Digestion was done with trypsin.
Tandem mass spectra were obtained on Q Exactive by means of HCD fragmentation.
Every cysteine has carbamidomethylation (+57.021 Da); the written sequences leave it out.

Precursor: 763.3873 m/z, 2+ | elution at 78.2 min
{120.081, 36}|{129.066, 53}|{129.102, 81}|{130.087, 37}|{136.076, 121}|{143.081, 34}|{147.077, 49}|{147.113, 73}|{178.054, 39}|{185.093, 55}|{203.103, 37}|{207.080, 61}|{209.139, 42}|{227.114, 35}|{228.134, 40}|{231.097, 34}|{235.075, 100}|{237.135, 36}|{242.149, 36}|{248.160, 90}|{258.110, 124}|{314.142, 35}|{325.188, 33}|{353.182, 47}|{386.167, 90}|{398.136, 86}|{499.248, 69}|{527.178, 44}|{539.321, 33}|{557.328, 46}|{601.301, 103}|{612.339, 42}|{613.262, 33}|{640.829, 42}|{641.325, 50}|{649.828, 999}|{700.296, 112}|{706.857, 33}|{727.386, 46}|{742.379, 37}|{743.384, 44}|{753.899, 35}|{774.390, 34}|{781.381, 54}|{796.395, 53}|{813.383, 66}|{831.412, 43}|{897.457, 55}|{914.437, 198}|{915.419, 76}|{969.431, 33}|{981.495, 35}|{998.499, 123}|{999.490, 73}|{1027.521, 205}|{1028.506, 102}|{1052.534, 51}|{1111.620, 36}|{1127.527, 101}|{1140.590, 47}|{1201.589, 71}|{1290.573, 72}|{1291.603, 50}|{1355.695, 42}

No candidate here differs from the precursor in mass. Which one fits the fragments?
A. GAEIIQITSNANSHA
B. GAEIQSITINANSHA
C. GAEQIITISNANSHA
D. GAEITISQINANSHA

Select C (GAEQIITISNANSHA). For the b and y ions, the match counts are 8 for A, 7 for B, 13 for C and 5 for D.

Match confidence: 99%
Ions assigned:
1027.521 y10
914.437 y9
258.110 b3
700.296 y7
386.167 b4
499.248 b5
813.383 y8
129.066 b2
1140.590 y11
612.339 b6
227.114 y2
314.142 y3
613.262 y6